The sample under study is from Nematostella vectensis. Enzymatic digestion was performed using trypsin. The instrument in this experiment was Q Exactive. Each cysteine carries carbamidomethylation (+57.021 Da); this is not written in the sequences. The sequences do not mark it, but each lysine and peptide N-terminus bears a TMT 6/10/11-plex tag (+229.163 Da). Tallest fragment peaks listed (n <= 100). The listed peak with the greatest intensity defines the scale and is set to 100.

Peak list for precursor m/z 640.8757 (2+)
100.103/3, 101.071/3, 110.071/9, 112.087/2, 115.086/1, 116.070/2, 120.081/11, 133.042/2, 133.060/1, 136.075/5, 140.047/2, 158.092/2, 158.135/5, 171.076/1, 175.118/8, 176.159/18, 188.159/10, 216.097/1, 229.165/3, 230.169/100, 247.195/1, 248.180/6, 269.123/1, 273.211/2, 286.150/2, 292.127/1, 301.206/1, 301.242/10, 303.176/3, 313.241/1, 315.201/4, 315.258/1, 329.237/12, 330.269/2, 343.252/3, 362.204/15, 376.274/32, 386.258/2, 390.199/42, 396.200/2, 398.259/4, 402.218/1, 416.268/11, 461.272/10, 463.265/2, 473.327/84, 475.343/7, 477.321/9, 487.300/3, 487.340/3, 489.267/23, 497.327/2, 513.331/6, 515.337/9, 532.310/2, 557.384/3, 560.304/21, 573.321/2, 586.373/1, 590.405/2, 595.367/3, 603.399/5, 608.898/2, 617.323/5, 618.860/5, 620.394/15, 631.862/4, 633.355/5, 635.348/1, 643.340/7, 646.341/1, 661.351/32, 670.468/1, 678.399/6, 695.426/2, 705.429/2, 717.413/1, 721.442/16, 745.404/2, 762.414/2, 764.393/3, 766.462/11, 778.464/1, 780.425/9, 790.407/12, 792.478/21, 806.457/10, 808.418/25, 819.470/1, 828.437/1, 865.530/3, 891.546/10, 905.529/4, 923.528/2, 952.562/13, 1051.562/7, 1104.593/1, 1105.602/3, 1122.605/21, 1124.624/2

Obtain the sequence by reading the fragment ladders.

From precursor m/z 640.8757 and charge 2+, the neutral mass comes to 1279.737 Da.

y ions in order from the C-terminus, measured from water plus a proton (19.018):
y1 376.274: +357.256 = K(+229.16)
y2 473.327: +97.053 = P
y3 620.394: +147.067 = F
y4 721.442: +101.048 = T
y5 792.478: +71.036 = A
y6 891.546: +99.068 = V
Whole peptide (MH+) minus the last y ion: 389.20 = C(+57.02) with the terminal +229.16

b ions in order from the N-terminus, measured from a proton (1.007):
b1 390.199: +389.192 = C(+57.02) with the terminal +229.16
b2 489.267: +99.068 = V
b3 560.304: +71.037 = A
b4 661.351: +101.047 = T
b5 808.418: +147.067 = F
Gap from the last b ion to MH+ - H2O: 454.32 = a gap, perhaps K(+229.16) + P

Spectrum assigned to CVATFPK (calc. 1279.736 Da).

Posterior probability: 0.99
Matched peaks: 120.081 (immonium F), 133.042 (immonium C(cam)), 230.169 (intact tag), 362.204 (a1), 376.274 (y1), 390.199 (b1), 461.272 (a2), 473.327 (y2), 489.267 (b2), 532.310 (a3), 560.304 (b3), 620.394 (y3), 631.862 (precursor-18(2+)), 633.355 (a4), 643.340 (b4-18), 661.351 (b4), 721.442 (y4), 780.425 (a5), 790.407 (b5-18), 792.478 (y5), 808.418 (b5), 891.546 (y6)